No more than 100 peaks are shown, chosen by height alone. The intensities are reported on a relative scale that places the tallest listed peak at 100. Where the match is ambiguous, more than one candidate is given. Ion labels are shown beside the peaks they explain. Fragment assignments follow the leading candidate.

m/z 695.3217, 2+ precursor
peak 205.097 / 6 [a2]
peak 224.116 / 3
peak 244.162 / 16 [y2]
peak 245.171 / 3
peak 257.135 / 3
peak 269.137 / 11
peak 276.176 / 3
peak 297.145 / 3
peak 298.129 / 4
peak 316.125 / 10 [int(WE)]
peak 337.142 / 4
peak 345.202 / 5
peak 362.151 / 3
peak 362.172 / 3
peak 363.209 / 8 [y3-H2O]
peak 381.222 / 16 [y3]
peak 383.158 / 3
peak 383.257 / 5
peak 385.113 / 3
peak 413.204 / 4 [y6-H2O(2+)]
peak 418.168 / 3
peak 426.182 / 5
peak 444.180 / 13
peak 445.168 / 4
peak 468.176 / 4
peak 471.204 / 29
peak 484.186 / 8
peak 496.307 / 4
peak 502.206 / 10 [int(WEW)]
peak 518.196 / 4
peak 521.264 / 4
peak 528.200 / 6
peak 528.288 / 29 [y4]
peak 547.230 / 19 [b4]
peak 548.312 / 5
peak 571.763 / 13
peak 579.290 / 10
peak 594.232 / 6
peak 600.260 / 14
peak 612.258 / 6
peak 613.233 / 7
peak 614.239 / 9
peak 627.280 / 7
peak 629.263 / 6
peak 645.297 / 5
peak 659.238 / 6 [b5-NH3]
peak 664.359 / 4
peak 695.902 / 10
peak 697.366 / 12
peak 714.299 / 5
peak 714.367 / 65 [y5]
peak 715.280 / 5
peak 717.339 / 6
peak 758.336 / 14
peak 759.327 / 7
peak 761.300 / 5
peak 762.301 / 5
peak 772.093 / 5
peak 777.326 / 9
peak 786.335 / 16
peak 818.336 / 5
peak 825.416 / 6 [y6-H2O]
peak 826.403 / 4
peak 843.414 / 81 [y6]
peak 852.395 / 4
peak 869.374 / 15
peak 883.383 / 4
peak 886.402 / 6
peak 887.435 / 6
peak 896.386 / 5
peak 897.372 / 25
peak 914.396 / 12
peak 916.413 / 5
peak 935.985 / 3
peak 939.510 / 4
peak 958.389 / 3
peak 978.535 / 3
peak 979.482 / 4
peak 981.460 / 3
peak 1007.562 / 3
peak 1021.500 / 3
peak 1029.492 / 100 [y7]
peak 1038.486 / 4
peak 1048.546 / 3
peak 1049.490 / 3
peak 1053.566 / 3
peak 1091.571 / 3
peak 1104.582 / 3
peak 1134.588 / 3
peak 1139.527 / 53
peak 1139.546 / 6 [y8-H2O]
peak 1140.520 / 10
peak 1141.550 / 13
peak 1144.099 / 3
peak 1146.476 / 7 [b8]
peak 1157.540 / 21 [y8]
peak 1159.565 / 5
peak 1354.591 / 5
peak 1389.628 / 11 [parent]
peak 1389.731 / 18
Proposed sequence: TMQWEWFHPK
Conf.: 99%
Modifications: none; Monoisotopic mass: 1388.6336 Da; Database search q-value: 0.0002; Species: Mus musculus; Neutral mass: 1388.629 Da; Residues the ladder does not order: T1-M2, P9-K10

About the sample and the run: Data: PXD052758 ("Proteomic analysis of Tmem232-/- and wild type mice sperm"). The sample under study is from Mus musculus. The sample: material: sperm from caudal epididymis; time: 8 weeks old; multiplexed genotypes: Tmem232 knockout and wild type. The digesting enzyme was trypsin. The instrument in this experiment was timsTOF Pro. These are deconvoluted peaks, so an ion of higher charge, the precursor included, can appear at its 1+ m/z.